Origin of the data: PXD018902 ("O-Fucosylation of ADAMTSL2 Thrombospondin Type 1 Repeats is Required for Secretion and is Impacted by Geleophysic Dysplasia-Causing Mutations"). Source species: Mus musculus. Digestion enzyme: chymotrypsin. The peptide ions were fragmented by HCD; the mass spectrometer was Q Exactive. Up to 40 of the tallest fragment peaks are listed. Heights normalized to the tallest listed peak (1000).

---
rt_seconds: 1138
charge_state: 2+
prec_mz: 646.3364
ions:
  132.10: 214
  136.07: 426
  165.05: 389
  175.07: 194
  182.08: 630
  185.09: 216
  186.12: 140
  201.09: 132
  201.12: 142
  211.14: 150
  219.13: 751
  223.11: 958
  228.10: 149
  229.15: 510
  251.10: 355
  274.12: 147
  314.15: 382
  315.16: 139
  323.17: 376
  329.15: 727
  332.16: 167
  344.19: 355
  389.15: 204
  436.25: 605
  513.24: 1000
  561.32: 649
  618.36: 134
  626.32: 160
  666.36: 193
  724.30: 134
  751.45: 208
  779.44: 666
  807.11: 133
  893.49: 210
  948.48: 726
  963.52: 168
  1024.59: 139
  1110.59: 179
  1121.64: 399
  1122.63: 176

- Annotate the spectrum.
  182.08,y(1)
329.15,y(2)
513.24,y(4)
626.32,y(5)
948.48,y(8)
186.12,b(2)
344.19,b(4)
666.36,b(7)
779.44,b(8)
963.52,b(10)
1110.59,b(11)
751.45,a(8)
314.15,int PSF-H2O
323.17,int PPQ
332.16,int PSF
436.25,int PPQL
136.07,Y immonium

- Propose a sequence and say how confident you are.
  GKSAPPQLPSFY
P(correct): 99%
Alternative assignments: none in contention

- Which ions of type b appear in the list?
  b2, b4, b7, b8, b10 and b11.